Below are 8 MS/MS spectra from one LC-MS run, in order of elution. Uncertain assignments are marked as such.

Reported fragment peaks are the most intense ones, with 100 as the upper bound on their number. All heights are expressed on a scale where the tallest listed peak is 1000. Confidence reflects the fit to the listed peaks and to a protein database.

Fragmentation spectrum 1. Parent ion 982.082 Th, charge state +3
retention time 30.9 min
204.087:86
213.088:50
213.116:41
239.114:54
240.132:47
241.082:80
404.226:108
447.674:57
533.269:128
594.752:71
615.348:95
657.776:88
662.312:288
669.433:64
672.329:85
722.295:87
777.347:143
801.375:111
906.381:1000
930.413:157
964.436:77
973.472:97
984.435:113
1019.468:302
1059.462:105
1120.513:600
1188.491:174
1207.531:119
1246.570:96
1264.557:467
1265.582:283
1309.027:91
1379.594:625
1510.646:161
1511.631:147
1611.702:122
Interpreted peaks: 404.226 y3 +QTR, 533.269 y4 +E, 662.312 y5 +E, 777.347 y6 +D, 906.381 y7 +E, 1019.468 y8 +I, 1120.513 y9 +T, 1207.531 y10 +S, 1264.557 y11 +G, 1379.594 y12 +N[+0.9840], 1510.646 y13 +M, 1611.702 y14 +T, 672.329 b5, 801.375 b6 +E, 930.413 b7 +E, 1059.462 b8 +E, 1188.491 b9 +E, 594.752 b9++, 1246.570 y11-H2O, 657.776 b11-H2O++
Ranked matches:
* KREEEEEEEGSTMN[+0.9840]GSTIEDEEQTR via the M+1 peak - highly likely
Share of listed intensity explained: 77%

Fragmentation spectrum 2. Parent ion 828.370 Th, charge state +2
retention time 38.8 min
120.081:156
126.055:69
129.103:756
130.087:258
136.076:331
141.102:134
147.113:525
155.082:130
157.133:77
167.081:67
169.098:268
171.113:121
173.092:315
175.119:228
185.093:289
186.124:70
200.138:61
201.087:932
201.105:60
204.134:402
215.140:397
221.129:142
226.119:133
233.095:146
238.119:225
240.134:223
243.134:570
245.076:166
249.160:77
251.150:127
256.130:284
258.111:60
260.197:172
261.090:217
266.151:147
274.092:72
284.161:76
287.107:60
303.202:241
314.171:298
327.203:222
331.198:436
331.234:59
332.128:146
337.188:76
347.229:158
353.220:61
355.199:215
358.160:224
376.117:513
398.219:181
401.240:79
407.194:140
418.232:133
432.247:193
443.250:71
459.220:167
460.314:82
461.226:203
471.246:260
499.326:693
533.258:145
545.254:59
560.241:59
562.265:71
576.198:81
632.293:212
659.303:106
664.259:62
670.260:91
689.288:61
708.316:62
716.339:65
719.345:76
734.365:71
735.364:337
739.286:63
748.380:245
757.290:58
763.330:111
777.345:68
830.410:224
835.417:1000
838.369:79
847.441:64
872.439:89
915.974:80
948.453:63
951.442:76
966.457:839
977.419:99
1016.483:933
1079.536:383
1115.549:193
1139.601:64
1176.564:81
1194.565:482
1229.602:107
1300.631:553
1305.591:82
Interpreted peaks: 147.113 y1 +K, 204.134 y2 +G, 303.202 y3 +V, 418.232 y4 +D, 533.258 y5 +D, 748.380 y7 +SK, 835.417 y8 +S, 966.457 y9 +M, 1079.536 y10 +L, 1194.565 y11 +D, 201.087 b2 +AE, 332.128 b3 +M, 576.198 b5 +ED, 689.288 b6 +L, 129.103 y1-H2O, 130.087 y1-NH3, 186.124 y2-H2O, 948.453 y9-H2O, 1176.564 y11-H2O, 1305.591 y12-H2O, 173.092 a2, 358.160 int(EDL), 376.117 int(MED)
Ranked matches:
* AEMEDLMSSKDDVGK via the M+1 peak - almost certain
Share of listed intensity explained: 38%

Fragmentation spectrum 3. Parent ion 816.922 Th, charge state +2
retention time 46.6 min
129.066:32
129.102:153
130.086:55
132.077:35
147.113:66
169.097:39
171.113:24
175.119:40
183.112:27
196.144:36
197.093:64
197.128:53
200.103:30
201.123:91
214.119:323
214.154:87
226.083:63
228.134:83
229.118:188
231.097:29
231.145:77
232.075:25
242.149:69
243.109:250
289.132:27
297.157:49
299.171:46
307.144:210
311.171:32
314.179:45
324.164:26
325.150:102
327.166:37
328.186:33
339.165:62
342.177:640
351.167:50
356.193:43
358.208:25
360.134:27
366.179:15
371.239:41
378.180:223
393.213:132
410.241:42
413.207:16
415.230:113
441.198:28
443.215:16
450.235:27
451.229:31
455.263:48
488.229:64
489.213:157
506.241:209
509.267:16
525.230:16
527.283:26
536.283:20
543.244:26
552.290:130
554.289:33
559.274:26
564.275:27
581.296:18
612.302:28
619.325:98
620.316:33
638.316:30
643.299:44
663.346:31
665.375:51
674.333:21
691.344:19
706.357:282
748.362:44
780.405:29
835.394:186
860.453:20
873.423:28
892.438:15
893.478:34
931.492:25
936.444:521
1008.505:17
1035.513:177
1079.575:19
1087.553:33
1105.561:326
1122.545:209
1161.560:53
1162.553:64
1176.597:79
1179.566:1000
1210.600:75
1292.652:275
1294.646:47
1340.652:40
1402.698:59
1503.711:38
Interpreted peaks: 147.113 y1 +K, 358.208 y4 +PGG, 415.230 y5 +G, 552.290 y6 +H, 665.375 y7 +I, 780.405 y8 +D, 893.478 y9 +I, 1008.505 y10 +D, 1105.561 y11 +P, 1176.597 y12 +A, 229.118 b2 +VE, 328.186 b3 +V, 527.283 b5 +QA, 129.102 y1-H2O, 130.086 y1-NH3, 1087.553 y11-H2O, 509.267 b5-H2O, 706.357 b14-NH3++, 201.123 a2
Ranked matches:
* VEVQAPDIDIHGPGGK via the M+1 peak - almost certain
Share of listed intensity explained: 20%

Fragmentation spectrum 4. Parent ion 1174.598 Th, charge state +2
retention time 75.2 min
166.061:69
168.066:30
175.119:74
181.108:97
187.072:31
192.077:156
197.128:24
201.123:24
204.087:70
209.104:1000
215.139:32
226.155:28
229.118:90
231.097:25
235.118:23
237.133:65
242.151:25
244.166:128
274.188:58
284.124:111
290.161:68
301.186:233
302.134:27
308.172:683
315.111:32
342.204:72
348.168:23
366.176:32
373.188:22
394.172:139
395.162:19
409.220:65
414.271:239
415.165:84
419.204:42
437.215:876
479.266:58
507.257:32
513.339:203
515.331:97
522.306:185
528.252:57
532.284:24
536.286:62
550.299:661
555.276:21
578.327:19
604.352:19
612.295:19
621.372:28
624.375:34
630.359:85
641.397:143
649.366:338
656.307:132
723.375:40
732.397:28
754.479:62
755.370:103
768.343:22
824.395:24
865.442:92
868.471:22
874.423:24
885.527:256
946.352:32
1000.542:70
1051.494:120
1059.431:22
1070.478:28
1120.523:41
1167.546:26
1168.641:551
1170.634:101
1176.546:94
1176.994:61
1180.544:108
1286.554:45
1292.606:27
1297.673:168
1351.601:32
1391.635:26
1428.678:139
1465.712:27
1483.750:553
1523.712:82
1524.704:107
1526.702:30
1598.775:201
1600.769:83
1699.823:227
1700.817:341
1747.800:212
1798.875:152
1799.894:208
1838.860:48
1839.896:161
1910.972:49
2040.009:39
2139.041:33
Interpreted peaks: 244.166 y2 +PK, 301.186 y3 +G, 414.271 y4 +L, 513.339 y5 +V, 641.397 y6 +Q, 754.479 y7 +I, 885.527 y8 +M, 1000.542 y9 +D, 1168.641 y11 +PA, 1297.673 y12 +E, 1483.750 y14 +GE, 1598.775 y15 +D, 1699.823 y16 +T, 1798.875 y17 +V, 209.104 b2 +AH, 308.172 b3 +V, 437.215 b4 +E, 550.299 b5 +I, 649.366 b6 +V, 865.442 b8 +TD, 1051.494 b10 +GE, 1180.544 b11 +E, 226.155 y2-H2O, 624.375 y6-NH3, 290.161 b3-H2O, 419.204 b4-H2O, 532.284 b5-H2O, 732.397 b7-H2O, 181.108 a2, 409.220 a4, 522.306 a5, 621.372 a6, 187.072 int(GE), 201.123 int(VT), 229.118 int(VE), 237.133 int(HV), 242.151 int(IQ), 284.124 int(PAD), 342.204 int(VEI), 348.168 int(HVE-H2O), 366.176 int(HVE), 373.188 int(MIQ), 415.165 int(PADM), 528.252 int(PADMI), 656.307 int(PADMIQ), 1700.817 y16 iso1
Ranked matches:
* AHVEIVTDGEEPADMIQVLGPK - almost certain
Share of listed intensity explained: 73%

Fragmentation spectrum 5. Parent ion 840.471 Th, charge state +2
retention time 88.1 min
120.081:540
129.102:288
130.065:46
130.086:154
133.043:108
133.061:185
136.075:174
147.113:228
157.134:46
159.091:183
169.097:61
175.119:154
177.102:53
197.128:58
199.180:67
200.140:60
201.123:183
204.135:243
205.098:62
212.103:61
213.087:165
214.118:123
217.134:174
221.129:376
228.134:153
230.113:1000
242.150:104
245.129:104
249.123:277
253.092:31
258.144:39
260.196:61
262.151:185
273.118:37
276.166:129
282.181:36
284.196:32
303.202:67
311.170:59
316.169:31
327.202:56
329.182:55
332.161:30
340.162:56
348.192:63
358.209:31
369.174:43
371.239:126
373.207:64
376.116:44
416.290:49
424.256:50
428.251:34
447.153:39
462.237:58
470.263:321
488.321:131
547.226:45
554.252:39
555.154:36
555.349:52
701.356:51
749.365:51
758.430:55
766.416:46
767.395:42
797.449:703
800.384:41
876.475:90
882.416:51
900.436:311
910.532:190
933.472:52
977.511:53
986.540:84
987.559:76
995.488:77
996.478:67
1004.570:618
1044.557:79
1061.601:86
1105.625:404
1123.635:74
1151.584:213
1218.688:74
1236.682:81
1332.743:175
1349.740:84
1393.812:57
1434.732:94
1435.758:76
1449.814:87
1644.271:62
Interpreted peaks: 147.113 y1 +K, 204.135 y2 +G, 303.202 y3 +V, 416.290 y4 +L, 1004.570 y10, 1105.625 y11 +T, 1218.688 y12 +I, 1332.743 y13 +N, 249.123 b2 +TF, 348.192 b3 +V, 462.237 b4 +N, 995.488 b9, 1151.584 b11 +VG, 129.102 y1-H2O, 130.086 y1-NH3, 987.559 y10-NH3, 221.129 a2, 284.196 int(GIL), 311.170 int(NIT-H2O), 327.202 int(VNI), 329.182 int(NIT), 428.251 int(VNIT), 120.081 immonium F
Ranked matches:
* TFVNITPAEVGILVGK + a sodium ion in place of a proton (+21.982 Da) (site open) - highly likely
Organism: Ovis aries

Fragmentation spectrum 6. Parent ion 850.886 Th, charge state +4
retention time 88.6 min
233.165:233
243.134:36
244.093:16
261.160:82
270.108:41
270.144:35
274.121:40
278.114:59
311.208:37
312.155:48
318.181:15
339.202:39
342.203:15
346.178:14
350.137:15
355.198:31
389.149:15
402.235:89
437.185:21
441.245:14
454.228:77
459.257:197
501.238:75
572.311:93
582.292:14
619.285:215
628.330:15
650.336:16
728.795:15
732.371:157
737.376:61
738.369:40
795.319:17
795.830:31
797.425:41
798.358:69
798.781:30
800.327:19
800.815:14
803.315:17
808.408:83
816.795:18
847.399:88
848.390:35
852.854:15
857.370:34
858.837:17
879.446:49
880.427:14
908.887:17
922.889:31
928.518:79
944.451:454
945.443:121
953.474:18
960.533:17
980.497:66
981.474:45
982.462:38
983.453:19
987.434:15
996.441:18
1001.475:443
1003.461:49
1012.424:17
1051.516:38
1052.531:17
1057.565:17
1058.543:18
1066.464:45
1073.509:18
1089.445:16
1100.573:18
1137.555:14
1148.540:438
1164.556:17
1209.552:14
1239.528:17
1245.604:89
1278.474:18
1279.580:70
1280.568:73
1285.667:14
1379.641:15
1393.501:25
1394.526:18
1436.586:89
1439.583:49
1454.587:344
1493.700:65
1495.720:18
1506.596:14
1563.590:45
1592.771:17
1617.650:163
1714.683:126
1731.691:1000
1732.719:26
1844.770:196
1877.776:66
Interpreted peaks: 402.235 y4, 459.257 y5 +G, 619.285 y6 +C[+57.0215], 732.371 y7 +I, 847.399 y8 +D, 944.451 y9 +P, 1001.475 y10 +G, 501.238 y10++, 1148.540 y11 +F, 1279.580 y12 +M, 261.160 b2 +LF, 441.245 y5-H2O, 983.453 y10-H2O, 233.165 a2, 270.108 int(GPD), 339.202 int(PAGL), 389.149 int(DIC[+57.0215]), 454.228 int(PAGLD), 582.292 int(PAGLDQ)
Ranked matches:
* LFPAGLDQTDM[+15.9949]HGDSEYNIMFGPDIC[+57.0215]GPGTK via the M+1 peak - more likely than not
* LFP[+15.9949]AGLDQTDMHGDSEYNIMFGPDIC[+57.0215]GPGTK via the M+1 peak - less likely
The fragments leave the site open.

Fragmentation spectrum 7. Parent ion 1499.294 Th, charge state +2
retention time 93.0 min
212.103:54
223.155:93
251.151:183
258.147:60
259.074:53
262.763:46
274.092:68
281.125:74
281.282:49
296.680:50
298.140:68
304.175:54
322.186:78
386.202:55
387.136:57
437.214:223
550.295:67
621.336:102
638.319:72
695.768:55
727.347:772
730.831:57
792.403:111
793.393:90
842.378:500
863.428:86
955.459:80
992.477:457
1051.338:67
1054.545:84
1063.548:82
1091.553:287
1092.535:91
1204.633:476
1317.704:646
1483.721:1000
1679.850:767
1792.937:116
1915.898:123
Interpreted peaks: 727.347 y8, 842.378 y9 +N[+0.9840], 955.459 y10 +I, 1054.545 y11 +V, 1483.721 y15, 1679.850 y17 +PV, 1792.937 y18 +L, 251.151 b2 +HI, 322.186 b3 +A, 437.214 b4 +D, 550.295 b5 +L, 621.336 b6 +A, 792.403 b8 +GN, 863.428 b9 +A, 992.477 b10 +E, 1091.553 b11 +V, 1204.633 b12 +I, 1317.704 b13 +L, 304.175 b3-H2O, 223.155 a2, 1063.548 a11
Ranked matches:
* HIADLAGNAEVILPVPAFNVIN[+0.9840]GGSHAGNK via the M+1 peak - highly likely
Share of listed intensity explained: 84%

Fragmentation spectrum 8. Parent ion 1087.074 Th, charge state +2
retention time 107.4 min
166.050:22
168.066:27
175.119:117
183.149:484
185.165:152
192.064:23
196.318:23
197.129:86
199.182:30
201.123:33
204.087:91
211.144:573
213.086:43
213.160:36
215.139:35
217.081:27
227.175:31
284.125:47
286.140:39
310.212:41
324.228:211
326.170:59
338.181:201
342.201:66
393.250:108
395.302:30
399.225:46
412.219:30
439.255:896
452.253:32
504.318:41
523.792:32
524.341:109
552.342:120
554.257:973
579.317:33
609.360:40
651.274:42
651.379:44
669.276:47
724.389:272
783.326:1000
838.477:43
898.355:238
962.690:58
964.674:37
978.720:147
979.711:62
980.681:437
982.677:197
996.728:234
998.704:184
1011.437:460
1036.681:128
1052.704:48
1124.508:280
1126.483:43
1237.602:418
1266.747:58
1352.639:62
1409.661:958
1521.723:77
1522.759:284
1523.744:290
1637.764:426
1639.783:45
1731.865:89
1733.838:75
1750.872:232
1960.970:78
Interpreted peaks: 175.119 y1 +R, 338.181 y2 +Y, 554.257 y4 +SE, 669.276 y5 +N[+0.9840], 783.326 y7 +GG, 898.355 y8 +D, 1011.437 y9 +I, 1124.508 y10 +I, 1237.602 y11 +I, 1352.639 y12 +D, 1409.661 y13 +G, 1522.759 y14 +I, 1637.764 y15 +D, 1750.872 y16 +L, 1960.970 y18 +PL, 213.160 b2 +LV, 310.212 b3 +P, 651.274 y5-H2O, 1733.838 y16-NH3, 185.165 a2, 183.149 int(PL-CO), 197.129 int(VP), 199.182 int(LL-CO), 211.144 int(PL), 217.081 int(SE), 227.175 int(LL), 286.140 int(DIG), 324.228 int(PLL), 342.201 int(LLD), 399.225 int(LDIG), 439.255 int(PLLD), 552.342 int(PLLDI), 609.360 int(PLLDIG)
Ranked matches:
* LVPLLDIGDIIIDGGN[+0.9840]SEYR - almost certain
Share of listed intensity explained: 73%

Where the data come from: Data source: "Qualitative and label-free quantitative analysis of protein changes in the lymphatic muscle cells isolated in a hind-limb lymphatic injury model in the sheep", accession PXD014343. The sample was obtained from Ovis aries. Experimental condition: material: primary lymphatic muscle cells (cultured); medium: DMEM high glucose with 10% fetal bovine serum; pooling: cells pooled from three sheep by leg of origin. Proteolytic enzyme: trypsin. Instrument for these spectra: Q Exactive.